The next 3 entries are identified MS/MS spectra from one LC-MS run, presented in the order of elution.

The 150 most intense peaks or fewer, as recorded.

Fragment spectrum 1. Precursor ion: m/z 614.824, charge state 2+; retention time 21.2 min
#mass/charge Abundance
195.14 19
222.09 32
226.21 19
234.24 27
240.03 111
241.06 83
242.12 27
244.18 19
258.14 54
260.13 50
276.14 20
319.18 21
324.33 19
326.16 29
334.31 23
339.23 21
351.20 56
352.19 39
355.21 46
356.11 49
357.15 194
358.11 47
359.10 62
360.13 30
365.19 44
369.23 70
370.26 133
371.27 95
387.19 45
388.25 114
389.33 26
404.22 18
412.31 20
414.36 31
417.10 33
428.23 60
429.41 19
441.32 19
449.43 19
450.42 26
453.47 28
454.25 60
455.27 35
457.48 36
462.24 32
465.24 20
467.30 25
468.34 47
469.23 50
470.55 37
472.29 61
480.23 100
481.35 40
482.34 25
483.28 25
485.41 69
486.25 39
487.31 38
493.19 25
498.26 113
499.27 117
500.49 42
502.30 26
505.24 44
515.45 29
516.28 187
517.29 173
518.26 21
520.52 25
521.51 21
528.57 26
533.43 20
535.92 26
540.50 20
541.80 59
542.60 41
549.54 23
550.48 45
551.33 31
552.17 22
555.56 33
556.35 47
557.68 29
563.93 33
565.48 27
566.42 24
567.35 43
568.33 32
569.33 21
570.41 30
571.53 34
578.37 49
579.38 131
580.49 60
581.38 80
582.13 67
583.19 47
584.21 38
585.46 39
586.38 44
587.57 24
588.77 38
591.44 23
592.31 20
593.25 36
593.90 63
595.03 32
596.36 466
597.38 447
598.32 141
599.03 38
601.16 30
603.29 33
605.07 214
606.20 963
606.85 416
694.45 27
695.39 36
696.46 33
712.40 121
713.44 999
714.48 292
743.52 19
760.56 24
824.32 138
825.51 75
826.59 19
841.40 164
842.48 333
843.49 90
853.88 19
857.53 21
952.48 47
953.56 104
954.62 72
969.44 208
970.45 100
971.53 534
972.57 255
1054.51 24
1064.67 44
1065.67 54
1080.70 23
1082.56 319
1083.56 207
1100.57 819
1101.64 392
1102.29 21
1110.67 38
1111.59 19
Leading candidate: KEEEPVEQIK (0.99)
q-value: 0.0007; Observed mass: 1227.633 Da
Fragment assignments: 240.03 -> b2-H2O, 258.14 -> b2, 260.13 -> y2, 357.15 -> y6++ or b6++, 369.23 -> b3-H2O, 370.26 -> y3-H2O or b3-NH3, 387.19 -> b3, 388.25 -> y3, 389.33 -> y3 13C, 498.26 -> b4-H2O, 499.27 -> b4-NH3 or y4-H2O, 516.28 -> b4, 517.29 -> y4, 518.26 -> y4 13C, 606.20 -> precursor-H2O++, 694.45 -> b6-H2O, 712.40 -> b6, 713.44 -> y6, 714.48 -> y6 13C, 824.32 -> b7-NH3, 841.40 -> b7, 842.48 -> y7, 843.49 -> y7 13C, 952.48 -> b8-NH3, 953.56 -> y8-H2O, 954.62 -> y8-H2O 13C, 969.44 -> b8, 970.45 -> b8 13C, 971.53 -> y8, 972.57 -> y8 13C, 1082.56 -> b9, 1100.57 -> y9, 1101.64 -> y9 13C

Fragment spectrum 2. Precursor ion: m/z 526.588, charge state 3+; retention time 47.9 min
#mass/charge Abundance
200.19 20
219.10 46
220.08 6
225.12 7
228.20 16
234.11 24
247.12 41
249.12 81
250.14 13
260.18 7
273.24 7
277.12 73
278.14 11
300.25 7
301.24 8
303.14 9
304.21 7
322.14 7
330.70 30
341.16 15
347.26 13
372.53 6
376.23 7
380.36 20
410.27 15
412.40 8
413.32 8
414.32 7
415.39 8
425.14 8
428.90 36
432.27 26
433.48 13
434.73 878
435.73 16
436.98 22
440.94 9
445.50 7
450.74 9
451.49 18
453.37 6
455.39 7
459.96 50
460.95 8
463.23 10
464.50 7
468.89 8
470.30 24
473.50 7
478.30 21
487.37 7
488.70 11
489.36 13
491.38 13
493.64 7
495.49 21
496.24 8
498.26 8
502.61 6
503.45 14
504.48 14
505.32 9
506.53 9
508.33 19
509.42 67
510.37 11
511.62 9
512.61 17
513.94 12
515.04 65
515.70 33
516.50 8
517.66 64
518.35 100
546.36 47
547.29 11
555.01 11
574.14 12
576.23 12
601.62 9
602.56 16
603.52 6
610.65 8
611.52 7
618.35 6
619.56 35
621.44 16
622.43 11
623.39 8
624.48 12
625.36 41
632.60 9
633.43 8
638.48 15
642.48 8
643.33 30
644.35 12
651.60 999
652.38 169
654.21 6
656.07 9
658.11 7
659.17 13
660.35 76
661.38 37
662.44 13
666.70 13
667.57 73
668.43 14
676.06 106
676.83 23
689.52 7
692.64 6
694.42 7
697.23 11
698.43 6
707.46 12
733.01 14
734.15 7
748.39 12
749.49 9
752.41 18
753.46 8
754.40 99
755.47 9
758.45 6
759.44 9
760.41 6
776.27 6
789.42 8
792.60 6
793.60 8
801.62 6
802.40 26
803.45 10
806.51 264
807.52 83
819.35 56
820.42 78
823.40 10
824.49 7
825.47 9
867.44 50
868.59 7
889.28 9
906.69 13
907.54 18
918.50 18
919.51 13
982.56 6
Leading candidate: NLLEYDAVNNEQR (0.90)
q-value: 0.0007; Observed mass: 1576.742 Da
Fragment assignments: 330.70 -> y5++, 380.36 -> y6++, 432.27 -> y3, 459.96 -> b8++, 470.30 -> b4, 546.36 -> y4, 547.29 -> y4 13C, 619.56 -> y10++, 643.33 -> y5-NH3, 644.35 -> y5-NH3 13C, 660.35 -> y5, 661.38 -> y5 13C, 676.06 -> y11++, 819.35 -> b7

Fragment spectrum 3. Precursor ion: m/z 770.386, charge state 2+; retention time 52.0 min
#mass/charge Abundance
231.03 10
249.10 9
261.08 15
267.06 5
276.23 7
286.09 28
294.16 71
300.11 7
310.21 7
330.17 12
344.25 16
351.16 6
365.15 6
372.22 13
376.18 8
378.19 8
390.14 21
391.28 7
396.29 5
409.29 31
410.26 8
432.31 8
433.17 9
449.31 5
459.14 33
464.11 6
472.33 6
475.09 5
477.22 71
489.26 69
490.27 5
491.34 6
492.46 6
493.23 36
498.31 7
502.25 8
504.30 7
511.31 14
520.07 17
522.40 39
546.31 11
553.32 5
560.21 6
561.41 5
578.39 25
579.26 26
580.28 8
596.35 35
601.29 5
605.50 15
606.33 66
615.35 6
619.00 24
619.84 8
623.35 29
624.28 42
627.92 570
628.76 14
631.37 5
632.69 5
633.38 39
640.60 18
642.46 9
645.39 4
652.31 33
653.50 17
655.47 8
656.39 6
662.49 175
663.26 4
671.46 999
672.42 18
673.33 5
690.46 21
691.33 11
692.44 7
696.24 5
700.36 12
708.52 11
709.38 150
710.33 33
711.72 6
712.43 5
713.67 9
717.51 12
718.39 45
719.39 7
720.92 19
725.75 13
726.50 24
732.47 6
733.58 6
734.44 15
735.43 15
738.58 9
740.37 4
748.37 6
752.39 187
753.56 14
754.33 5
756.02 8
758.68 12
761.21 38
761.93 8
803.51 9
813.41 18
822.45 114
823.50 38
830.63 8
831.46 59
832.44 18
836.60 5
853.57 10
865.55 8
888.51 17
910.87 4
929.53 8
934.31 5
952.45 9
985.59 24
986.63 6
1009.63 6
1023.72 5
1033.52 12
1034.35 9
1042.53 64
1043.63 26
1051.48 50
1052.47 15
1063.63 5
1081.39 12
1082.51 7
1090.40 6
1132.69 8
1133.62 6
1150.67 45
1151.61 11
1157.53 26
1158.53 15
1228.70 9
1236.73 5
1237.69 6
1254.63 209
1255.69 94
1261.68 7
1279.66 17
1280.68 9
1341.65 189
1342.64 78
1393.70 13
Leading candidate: VVSPDGYIGYVENK (0.99)
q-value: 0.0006; Observed mass: 1538.757 Da
Fragment assignments: 286.09 -> b3, 390.14 -> y3, 391.28 -> y3 13C, 489.26 -> y4, 490.27 -> y4 13C, 493.23 -> y8++, 579.26 -> y10++, 627.92 -> y11++, 652.31 -> y5, 653.50 -> y5 13C, 662.49 -> y12-H2O++, 671.46 -> y12++, 690.46 -> a7, 709.38 -> y6, 710.33 -> y6 13C, 718.39 -> b7, 719.39 -> b7 13C, 822.45 -> y7, 823.50 -> y7 13C, 831.46 -> b8, 832.44 -> b8 13C, 985.59 -> y8, 986.63 -> y8 13C, 1042.53 -> y9, 1043.63 -> y9 13C, 1051.48 -> b10, 1052.47 -> b10 13C, 1150.67 -> b11, 1151.61 -> b11 13C, 1157.53 -> y10, 1158.53 -> y10 13C, 1254.63 -> y11, 1255.69 -> y11 13C, 1341.65 -> y12, 1342.64 -> y12 13C

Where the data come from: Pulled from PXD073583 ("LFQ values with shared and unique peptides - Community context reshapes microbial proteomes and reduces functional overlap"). Cell pellets sonicated, proteins separated by SDS-PAGE with in-gel digestion, or S-Trap plus basic pH reversed-phase fractionation for pairwise pellets; supernatants enriched with StrataClean beads then gel. C18 nanoLC, CID data-dependent MS/MS on LTQ Orbitrap, Velos Pro or Elite. Experimental condition: medium: YCFA medium. Cleavage enzyme: trypsin. The technique used to fragment the peptides was CID. Fragments were measured at unit resolution, so match them within 0.5 m/z.